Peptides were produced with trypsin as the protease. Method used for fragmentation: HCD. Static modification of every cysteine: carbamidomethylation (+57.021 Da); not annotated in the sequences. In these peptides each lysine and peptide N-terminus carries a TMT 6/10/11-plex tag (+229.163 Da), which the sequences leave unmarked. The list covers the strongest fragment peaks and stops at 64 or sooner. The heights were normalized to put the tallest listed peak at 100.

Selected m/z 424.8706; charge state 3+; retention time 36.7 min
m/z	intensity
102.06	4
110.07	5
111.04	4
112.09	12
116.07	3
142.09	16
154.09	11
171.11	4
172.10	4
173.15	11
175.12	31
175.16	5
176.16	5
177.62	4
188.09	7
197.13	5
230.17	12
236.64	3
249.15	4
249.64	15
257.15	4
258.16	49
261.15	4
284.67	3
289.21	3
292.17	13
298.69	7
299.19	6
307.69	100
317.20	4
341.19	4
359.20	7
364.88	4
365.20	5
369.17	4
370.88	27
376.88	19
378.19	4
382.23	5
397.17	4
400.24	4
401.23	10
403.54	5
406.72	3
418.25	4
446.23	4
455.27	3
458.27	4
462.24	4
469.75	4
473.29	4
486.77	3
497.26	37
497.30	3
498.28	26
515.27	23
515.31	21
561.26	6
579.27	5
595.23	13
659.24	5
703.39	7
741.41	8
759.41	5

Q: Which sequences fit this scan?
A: S(ph)M(ox)DVPSRR (confidence 0.99)

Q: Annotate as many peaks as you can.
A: 307.69 y5^2, 258.16 y4^2, 175.12 y1, 498.28 y4-NH3, 515.31 y4, 249.64 y4-NH3^2, 595.23 b3-CH4SO, 230.17 tag ion, 112.09 imm. R-NH3, 401.23 y3-NH3, 298.69 y5-H2O^2, 561.26 b3-H3PO4, 197.13 internal-VP, 365.20 y6^2, 403.54 parent-CH4SO^3, 659.24 b3, 341.19 internal-PSR, 397.17 b1, 446.23 b2-H3PO4, 249.15 y4-H2O^2, 418.25 y3, 369.17 a1, 400.24 y3-H2O, 497.30 y4-H2O

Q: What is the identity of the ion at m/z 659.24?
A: The m/z 659.24 peak is b3, meaning the first 3 residues (SMD), charge 1+.